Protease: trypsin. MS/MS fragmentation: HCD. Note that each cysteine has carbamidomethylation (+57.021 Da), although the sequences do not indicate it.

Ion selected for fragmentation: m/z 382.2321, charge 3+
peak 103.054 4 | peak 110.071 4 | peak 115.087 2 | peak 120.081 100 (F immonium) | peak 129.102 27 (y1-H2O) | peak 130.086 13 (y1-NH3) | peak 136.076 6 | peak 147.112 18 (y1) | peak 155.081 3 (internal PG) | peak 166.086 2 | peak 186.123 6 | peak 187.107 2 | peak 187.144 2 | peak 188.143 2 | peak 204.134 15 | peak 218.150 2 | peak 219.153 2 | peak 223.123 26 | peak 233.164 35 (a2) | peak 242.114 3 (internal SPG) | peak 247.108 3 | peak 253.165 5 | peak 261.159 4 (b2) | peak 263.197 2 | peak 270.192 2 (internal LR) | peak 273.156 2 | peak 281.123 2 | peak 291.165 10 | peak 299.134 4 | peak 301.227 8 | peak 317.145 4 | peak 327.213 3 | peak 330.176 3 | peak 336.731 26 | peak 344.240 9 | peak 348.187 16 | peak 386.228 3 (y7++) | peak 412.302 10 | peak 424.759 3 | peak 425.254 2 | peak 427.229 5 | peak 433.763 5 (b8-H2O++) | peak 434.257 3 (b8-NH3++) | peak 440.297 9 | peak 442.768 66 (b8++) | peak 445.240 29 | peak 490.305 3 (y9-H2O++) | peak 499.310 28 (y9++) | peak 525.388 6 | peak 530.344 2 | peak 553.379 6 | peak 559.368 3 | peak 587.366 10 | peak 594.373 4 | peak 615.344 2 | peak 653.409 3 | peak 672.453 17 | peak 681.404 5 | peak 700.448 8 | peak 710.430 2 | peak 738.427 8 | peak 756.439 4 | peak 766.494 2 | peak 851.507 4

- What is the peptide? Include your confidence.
  1. FILLRSPGNK	fairly confident

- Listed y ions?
  y1, y7 and y9.